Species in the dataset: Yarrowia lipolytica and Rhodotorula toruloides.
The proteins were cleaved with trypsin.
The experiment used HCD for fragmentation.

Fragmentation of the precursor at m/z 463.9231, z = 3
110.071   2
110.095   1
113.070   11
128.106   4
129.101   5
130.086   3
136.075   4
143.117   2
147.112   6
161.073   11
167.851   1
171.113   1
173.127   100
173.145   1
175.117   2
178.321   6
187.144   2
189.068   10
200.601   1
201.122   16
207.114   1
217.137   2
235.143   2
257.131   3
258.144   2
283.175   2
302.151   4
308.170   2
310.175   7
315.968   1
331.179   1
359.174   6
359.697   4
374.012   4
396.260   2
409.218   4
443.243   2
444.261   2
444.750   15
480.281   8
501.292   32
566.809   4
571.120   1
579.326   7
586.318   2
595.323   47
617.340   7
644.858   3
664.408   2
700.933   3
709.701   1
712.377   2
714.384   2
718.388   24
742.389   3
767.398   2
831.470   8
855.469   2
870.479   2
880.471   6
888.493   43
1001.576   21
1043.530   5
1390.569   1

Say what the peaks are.
y1 +K = 147.112, y2 +Y = 310.175, y4 +GI = 480.281, y5 +H = 617.340, y6 +T = 718.388, y6++ = 359.697, y7 +I = 831.470, y8 +G = 888.493, y8++ = 444.750, y9 +L = 1001.576, y9++ = 501.292, y10++ +M = 566.809, y11++ +G = 595.323, y12++ +V = 644.858, b2 +TV = 201.122, b3 +G = 258.144, y1-H2O = 129.101, y1-NH3 = 130.086, y8-H2O = 870.479, y11-H2O++ = 586.318, a2 = 173.127, internal LG-CO = 143.117, internal GM-CO = 161.073, internal LG = 171.113, internal GM = 189.068, internal GML = 302.151, internal HGI = 308.170, internal GMLG = 359.174, internal GITH = 409.218, imm(H) = 110.071, imm(Y) = 136.075

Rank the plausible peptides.
TVGMLGITHGIYK
Match confidence: 99%

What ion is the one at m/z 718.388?
The ion at m/z 718.388 is y6, corresponding to the last 6 residues (THGIYK), charge 1+.